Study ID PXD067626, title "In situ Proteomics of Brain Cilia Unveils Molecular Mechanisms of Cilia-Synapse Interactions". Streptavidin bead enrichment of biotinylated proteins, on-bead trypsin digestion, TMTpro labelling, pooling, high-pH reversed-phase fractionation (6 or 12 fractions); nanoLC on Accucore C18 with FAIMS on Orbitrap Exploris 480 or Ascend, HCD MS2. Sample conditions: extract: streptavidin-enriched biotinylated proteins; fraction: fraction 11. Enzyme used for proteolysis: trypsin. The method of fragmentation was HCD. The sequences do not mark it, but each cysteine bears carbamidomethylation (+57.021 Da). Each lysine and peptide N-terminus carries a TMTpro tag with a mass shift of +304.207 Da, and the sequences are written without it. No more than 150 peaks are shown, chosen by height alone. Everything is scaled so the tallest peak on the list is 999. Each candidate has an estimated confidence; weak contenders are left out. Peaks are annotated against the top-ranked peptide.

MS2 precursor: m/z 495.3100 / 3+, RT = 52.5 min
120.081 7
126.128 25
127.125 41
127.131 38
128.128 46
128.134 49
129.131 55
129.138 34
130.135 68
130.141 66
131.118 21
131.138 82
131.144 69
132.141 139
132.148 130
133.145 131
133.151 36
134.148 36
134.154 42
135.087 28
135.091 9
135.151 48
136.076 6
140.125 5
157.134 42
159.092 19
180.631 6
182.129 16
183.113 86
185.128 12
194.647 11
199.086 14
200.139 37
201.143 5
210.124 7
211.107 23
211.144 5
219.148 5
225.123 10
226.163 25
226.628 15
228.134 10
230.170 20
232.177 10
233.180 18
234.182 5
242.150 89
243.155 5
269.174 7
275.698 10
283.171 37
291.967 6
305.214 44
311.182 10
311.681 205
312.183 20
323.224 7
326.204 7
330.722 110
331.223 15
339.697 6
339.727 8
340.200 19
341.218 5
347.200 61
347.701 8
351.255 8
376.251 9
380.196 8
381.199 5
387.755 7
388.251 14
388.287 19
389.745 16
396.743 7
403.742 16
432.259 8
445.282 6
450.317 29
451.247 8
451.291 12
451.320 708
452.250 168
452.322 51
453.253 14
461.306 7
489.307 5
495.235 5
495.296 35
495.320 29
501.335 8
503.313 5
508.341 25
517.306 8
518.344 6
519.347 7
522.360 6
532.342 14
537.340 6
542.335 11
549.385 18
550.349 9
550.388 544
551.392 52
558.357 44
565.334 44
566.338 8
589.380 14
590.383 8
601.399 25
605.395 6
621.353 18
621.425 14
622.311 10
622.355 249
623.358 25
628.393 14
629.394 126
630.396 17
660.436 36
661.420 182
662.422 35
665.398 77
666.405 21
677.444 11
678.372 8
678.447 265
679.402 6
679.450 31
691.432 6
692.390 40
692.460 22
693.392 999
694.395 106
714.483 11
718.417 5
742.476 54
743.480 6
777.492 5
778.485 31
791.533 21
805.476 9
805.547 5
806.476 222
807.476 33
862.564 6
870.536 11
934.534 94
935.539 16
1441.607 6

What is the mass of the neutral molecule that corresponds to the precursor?
Neutral mass = 3 × (m/z − 1.00728) = 1482.908 Da.

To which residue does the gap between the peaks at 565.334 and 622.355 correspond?
Gap of 57.021 observed, consistent with residue mass 57.021 for glycine (G).

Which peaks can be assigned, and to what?
451.32: y1, 226.16: y1^2, 550.39: y2, 275.70: y2^2, 678.45: y3, 339.73: y3^2, 791.53: y4, 862.56: y5, 452.25: b1, 565.33: b2, 622.36: b3, 693.39: b4, 806.48: b5, 934.53: b6, 660.44: y3-18, 661.42: y3-17, 387.76: y4-17^2, 501.34: b2-64, 558.36: b3-64, 629.39: b4-64, 742.48: b5-64, 870.54: b6-64, 537.34: a2, 665.40: a4, 778.49: a5, 489.31: parent-18^3, 157.13: internal-AI-28, 185.13: internal-AI, 200.14: internal-QV-28, 228.13: internal-QV, 242.15: internal-IQ, 341.22: internal-IQV, 305.21: whole tag, 126.13: reporter ion, 127.13: reporter ion, 127.13: reporter ion, 128.13: reporter ion, 128.13: reporter ion, 129.13: reporter ion, 129.14: reporter ion, 130.14: reporter ion, 130.14: reporter ion, 131.14: reporter ion, 131.14: reporter ion, 132.14: reporter ion, 132.15: reporter ion, 133.15: reporter ion, 133.15: reporter ion, 134.15: reporter ion, 134.15: reporter ion, 135.15: reporter ion, 201.14: internal-QV-28 iso1, 243.16: internal-IQ iso1, 452.32: y1 iso1, 453.25: b1 iso1, 551.39: y2 iso1, 566.34: b2 iso1, 623.36: b3 iso1, 630.40: b4-64 iso1, 662.42: y3-17 iso1, 666.41: a4 iso1, 679.45: y3 iso1, 694.40: b4 iso1, 743.48: b5-64 iso1, 807.48: b5 iso1, 935.54: b6 iso1

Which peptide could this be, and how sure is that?
M(ox)LGAIQVK
Reliability: confident, 99%
Close rivals: none found

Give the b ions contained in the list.
b1, b2, b3, b4, b5 and b6.

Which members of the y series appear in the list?
y1, y2, y3, y4 and y5.

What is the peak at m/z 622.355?
Assignment for m/z 622.355: b3, i.e. the first 3 residues (MLG), charge 1+.